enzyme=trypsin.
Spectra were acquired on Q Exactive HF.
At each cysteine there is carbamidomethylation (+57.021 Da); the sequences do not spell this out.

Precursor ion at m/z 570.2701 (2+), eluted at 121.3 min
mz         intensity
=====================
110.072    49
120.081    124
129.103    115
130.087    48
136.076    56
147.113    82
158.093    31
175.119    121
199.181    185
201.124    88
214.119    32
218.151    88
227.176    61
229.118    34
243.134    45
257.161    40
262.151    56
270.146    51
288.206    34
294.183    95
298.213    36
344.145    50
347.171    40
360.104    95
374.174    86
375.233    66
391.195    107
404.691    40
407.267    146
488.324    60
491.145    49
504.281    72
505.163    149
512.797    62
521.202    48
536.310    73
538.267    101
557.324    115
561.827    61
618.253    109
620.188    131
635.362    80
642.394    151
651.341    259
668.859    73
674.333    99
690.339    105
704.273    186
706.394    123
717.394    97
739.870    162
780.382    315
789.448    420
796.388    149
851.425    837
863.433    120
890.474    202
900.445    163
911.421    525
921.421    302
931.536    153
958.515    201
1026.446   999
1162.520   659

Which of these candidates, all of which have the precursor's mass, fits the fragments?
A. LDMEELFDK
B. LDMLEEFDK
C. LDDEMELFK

Option C: LDDEMELFK. b and y ions matched to peaks: 7 for A, 5 for B and 9 for C.

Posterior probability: 99%
Matched peaks:
y8: 1026.446
y7: 911.421
internal DEME: 505.163
y6: 796.388
y3: 407.267
immonium F: 120.081
y1-H2O: 129.103
y2: 294.183
internal DDE: 360.104
a2: 201.124
internal MEL: 374.174
y1: 147.113
y4: 536.310
b3: 344.145
internal DDEM: 491.145
y1-NH3: 130.087
b2: 229.118